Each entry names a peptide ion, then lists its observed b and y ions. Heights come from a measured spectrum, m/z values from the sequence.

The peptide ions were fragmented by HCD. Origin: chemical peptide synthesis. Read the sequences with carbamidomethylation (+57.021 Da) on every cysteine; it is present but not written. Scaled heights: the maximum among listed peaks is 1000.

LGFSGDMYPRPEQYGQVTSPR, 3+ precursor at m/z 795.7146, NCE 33
mz:171.113, intensity:214, ion:b2
mz:175.119, intensity:180, ion:y1
mz:280.164, intensity:45, ion:y5 2+
mz:318.181, intensity:79, ion:b3
mz:344.193, intensity:67, ion:y6 2+
mz:359.204, intensity:90, ion:y3
mz:460.251, intensity:90, ion:y4
mz:559.320, intensity:56, ion:y5
mz:709.363, intensity:101, ion:y12 2+
mz:744.400, intensity:112, ion:y7
mz:757.889, intensity:697, ion:y13 2+
mz:839.421, intensity:405, ion:y14 2+
mz:904.941, intensity:809, ion:y15 2+
mz:907.463, intensity:79, ion:y8
mz:962.455, intensity:259, ion:y16 2+
mz:963.446, intensity:101, ion:b17 2+
mz:990.965, intensity:674, ion:y17 2+
mz:1034.481, intensity:1000, ion:y18 2+
mz:1108.016, intensity:180, ion:y19 2+
mz:1136.526, intensity:641, ion:y20 2+
mz:1164.564, intensity:45, ion:y10
mz:1261.617, intensity:225, ion:y11

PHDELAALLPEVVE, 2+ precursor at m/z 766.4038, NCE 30
mz:148.060, intensity:90, ion:y1
mz:235.119, intensity:40, ion:b2
mz:247.129, intensity:240, ion:y2
mz:346.197, intensity:50, ion:y3
mz:350.146, intensity:30, ion:b3
mz:424.219, intensity:70, ion:b8 2+
mz:479.188, intensity:40, ion:b4
mz:480.761, intensity:80, ion:b9 2+
mz:529.287, intensity:30, ion:b10 2+
mz:572.293, intensity:380, ion:y5
mz:592.273, intensity:90, ion:b5
mz:593.809, intensity:130, ion:b11 2+
mz:643.343, intensity:30, ion:b12 2+
mz:663.310, intensity:120, ion:b6
mz:685.377, intensity:80, ion:y6
mz:734.347, intensity:310, ion:b7
mz:847.431, intensity:650, ion:b8
mz:960.515, intensity:1000, ion:b9
mz:1186.610, intensity:170, ion:b11
mz:1285.679, intensity:90, ion:b12

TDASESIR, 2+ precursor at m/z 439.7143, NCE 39
mz:175.119, intensity:1000, ion:y1
mz:217.082, intensity:950, ion:b2
mz:288.119, intensity:50, ion:b3
mz:375.151, intensity:60, ion:b4
mz:375.235, intensity:380, ion:y3
mz:504.278, intensity:290, ion:y4
mz:591.310, intensity:640, ion:y5
mz:662.347, intensity:940, ion:y6
mz:777.374, intensity:290, ion:y7

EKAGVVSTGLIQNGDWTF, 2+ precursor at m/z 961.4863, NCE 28
mz:166.086, intensity:310, ion:y1
mz:258.145, intensity:270, ion:b2
mz:267.134, intensity:1000, ion:y2
mz:329.182, intensity:160, ion:b3
mz:453.213, intensity:230, ion:y3
mz:485.272, intensity:250, ion:b5
mz:584.340, intensity:590, ion:b6
mz:671.372, intensity:240, ion:b7
mz:772.420, intensity:220, ion:b8
mz:828.423, intensity:180, ion:b16 2+
mz:829.441, intensity:260, ion:b9
mz:878.947, intensity:320, ion:b17 2+
mz:942.525, intensity:630, ion:b10
mz:1055.609, intensity:930, ion:b11
mz:1183.668, intensity:870, ion:b12
mz:1469.759, intensity:290, ion:b15

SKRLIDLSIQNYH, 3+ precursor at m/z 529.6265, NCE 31
mz:156.077, intensity:979, ion:y1
mz:216.134, intensity:21, ion:b2
mz:243.163, intensity:21, ion:b4 2+
mz:281.124, intensity:97, ion:y4 2+
mz:299.705, intensity:151, ion:b5 2+
mz:319.140, intensity:419, ion:y2
mz:337.666, intensity:280, ion:y5 2+
mz:357.219, intensity:893, ion:b6 2+
mz:372.235, intensity:75, ion:b3
mz:381.182, intensity:86, ion:y6 2+
mz:413.761, intensity:516, ion:b7 2+
mz:433.183, intensity:570, ion:y3
mz:437.725, intensity:43, ion:y7 2+
mz:457.277, intensity:624, ion:b8 2+
mz:485.319, intensity:118, ion:b4
mz:513.819, intensity:183, ion:b9 2+
mz:561.242, intensity:1000, ion:y4
mz:577.848, intensity:118, ion:b10 2+
mz:598.404, intensity:333, ion:b5
mz:634.870, intensity:108, ion:b11 2+
mz:674.326, intensity:699, ion:y5
mz:686.373, intensity:65, ion:y11 2+
mz:713.430, intensity:817, ion:b6
mz:716.401, intensity:43, ion:b12 2+
mz:750.420, intensity:11, ion:y12 2+
mz:761.358, intensity:774, ion:y6
mz:826.515, intensity:344, ion:b7
mz:874.442, intensity:140, ion:y7
mz:913.547, intensity:484, ion:b8
mz:989.469, intensity:65, ion:y8
mz:1026.631, intensity:97, ion:b9

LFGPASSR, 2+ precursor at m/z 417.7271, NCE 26
mz:175.119, intensity:10, ion:y1
mz:259.140, intensity:140, ion:y5 2+
mz:261.160, intensity:120, ion:b2
mz:287.651, intensity:60, ion:y6 2+
mz:318.181, intensity:30, ion:b3
mz:349.183, intensity:30, ion:y3
mz:361.185, intensity:20, ion:y7 2+
mz:420.220, intensity:60, ion:y4
mz:517.273, intensity:150, ion:y5
mz:574.294, intensity:1000, ion:y6
mz:721.363, intensity:210, ion:y7

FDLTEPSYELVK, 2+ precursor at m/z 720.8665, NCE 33
mz:147.113, intensity:130, ion:y1
mz:246.181, intensity:50, ion:y2
mz:263.103, intensity:540, ion:b2
mz:359.265, intensity:90, ion:y3
mz:376.187, intensity:100, ion:b3
mz:418.232, intensity:60, ion:y7 2+
mz:488.308, intensity:90, ion:y4
mz:651.371, intensity:50, ion:y5
mz:738.403, intensity:60, ion:y6
mz:835.456, intensity:1000, ion:y7
mz:964.499, intensity:220, ion:y8
mz:1065.546, intensity:320, ion:y9
mz:1178.630, intensity:90, ion:y10
mz:1293.657, intensity:60, ion:y11

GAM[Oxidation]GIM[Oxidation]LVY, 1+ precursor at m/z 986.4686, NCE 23
mz:333.123, intensity:10, ion:b4
mz:446.207, intensity:70, ion:b5
mz:541.269, intensity:100, ion:y4
mz:593.242, intensity:140, ion:b6
mz:706.326, intensity:310, ion:b7
mz:805.395, intensity:1000, ion:b8
mz:858.410, intensity:50, ion:y7

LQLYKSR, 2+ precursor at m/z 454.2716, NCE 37
mz:175.119, intensity:260, ion:y1
mz:242.150, intensity:520, ion:b2
mz:262.151, intensity:230, ion:y2
mz:277.158, intensity:90, ion:y4 2+
mz:333.700, intensity:40, ion:y5 2+
mz:355.234, intensity:30, ion:b3
mz:390.246, intensity:330, ion:y3
mz:397.730, intensity:20, ion:y6 2+
mz:553.309, intensity:710, ion:y4
mz:666.393, intensity:1000, ion:y5
mz:794.452, intensity:160, ion:y6

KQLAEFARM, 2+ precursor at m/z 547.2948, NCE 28
mz:150.058, intensity:20, ion:y1
mz:257.161, intensity:110, ion:b2
mz:306.159, intensity:20, ion:y2
mz:362.676, intensity:10, ion:y6 2+
mz:370.245, intensity:110, ion:b3
mz:377.197, intensity:50, ion:y3
mz:441.282, intensity:40, ion:b4
mz:472.769, intensity:70, ion:b8 2+
mz:483.247, intensity:80, ion:y8 2+
mz:524.265, intensity:170, ion:y4
mz:570.325, intensity:40, ion:b5
mz:653.308, intensity:180, ion:y5
mz:717.393, intensity:10, ion:b6
mz:724.345, intensity:500, ion:y6
mz:837.429, intensity:1000, ion:y7
mz:965.487, intensity:650, ion:y8

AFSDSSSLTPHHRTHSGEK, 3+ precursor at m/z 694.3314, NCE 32
mz:147.113, intensity:10, ion:y1
mz:219.113, intensity:250, ion:b2
mz:306.145, intensity:50, ion:b3
mz:333.177, intensity:10, ion:y3
mz:420.209, intensity:40, ion:y4
mz:476.241, intensity:20, ion:y8 2+
mz:593.297, intensity:190, ion:y10 2+
mz:643.821, intensity:70, ion:y11 2+
mz:700.363, intensity:60, ion:y12 2+
mz:743.879, intensity:140, ion:y13 2+
mz:787.395, intensity:200, ion:y14 2+
mz:814.417, intensity:10, ion:y7
mz:830.911, intensity:290, ion:y15 2+
mz:888.425, intensity:250, ion:y16 2+
mz:931.941, intensity:1000, ion:y17 2+
mz:951.476, intensity:30, ion:y8
mz:1005.475, intensity:40, ion:y18 2+
mz:1185.587, intensity:70, ion:y10

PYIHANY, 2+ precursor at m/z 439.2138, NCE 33
mz:182.081, intensity:1000, ion:y1
mz:256.137, intensity:360, ion:b4 2+
mz:261.123, intensity:230, ion:b2
mz:291.655, intensity:100, ion:b5 2+
mz:296.124, intensity:50, ion:y2
mz:348.677, intensity:120, ion:b6 2+
mz:367.161, intensity:20, ion:y3
mz:374.207, intensity:90, ion:b3
mz:504.220, intensity:200, ion:y4
mz:511.266, intensity:210, ion:b4
mz:582.303, intensity:120, ion:b5
mz:617.304, intensity:70, ion:y5
mz:696.346, intensity:450, ion:b6
mz:780.367, intensity:90, ion:y6